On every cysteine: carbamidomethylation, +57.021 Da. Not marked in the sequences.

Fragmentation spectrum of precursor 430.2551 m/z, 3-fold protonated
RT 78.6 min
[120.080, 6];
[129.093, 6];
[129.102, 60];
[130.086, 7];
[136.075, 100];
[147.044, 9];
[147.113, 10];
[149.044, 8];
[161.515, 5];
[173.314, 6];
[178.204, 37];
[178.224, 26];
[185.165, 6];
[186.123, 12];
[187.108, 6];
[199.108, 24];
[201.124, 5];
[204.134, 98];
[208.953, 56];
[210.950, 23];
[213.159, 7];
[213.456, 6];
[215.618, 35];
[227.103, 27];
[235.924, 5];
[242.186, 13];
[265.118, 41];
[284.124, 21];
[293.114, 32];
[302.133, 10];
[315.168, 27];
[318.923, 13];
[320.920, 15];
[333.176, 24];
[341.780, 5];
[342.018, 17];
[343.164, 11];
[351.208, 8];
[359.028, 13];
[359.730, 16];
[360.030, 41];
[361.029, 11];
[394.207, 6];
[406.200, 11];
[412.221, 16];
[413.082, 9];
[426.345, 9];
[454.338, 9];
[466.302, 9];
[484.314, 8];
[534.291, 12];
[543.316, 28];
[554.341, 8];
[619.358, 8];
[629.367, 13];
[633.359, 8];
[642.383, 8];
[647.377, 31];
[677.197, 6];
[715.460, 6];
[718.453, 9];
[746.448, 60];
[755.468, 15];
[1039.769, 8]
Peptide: YELKLVIPEGK
Conf.: confident
Calculated mass: 1287.7438 Da
Precursor error: -0.3 ppm
Intensity explained: 65%
Bond coverage: 9 of 10
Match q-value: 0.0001
Order not shown by the fragments: Y1-E2
Ions assigned: y1-H2O = 129.102 | y1-NH3 = 130.086 | Imm-Y = 136.075 | y1 = 147.113 | int(LV-CO) = 185.165 | y2-H2O = 186.123 | y2-NH3 = 187.108 | int(PE-CO) = 199.108 | y2 = 204.134 | int(LV) = 213.159 | y4++ = 215.618 | int(PE) = 227.103 | int(LK) = 242.186 | a2 = 265.118 | int(PEG) = 284.124 | b2 = 293.114 | y3-H2O = 315.168 | y3 = 333.176 | b3 = 406.200 | y4-H2O = 412.221 | int(LKLV) = 454.338 | int(ELKL) = 484.314 | b4 = 534.291 | y5 = 543.316 | y10-H2O++ = 554.341 | b5-H2O = 629.367 | y6 = 642.383 | b5 = 647.377 | a6 = 718.453 | b6 = 746.448 | y7 = 755.468

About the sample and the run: The specimen is from Macaca mulatta. High Select depletion of abundant plasma proteins, detergent-cocktail extraction, precipitation and on-pellet trypsin digestion (SEPOD); nano-LC on 65 cm CSH C18 column, 180 min gradient, Orbitrap Fusion Lumos DDA, 240k MS1, HCD MS2 in Orbitrap. The sample: material: depleted plasma; health: cortical injury of primary motor cortex; time: 14 days after injury (before second infusion). Proteolytic enzyme: trypsin. Instrument used: Orbitrap Fusion Lumos. Fragmentation used: HCD.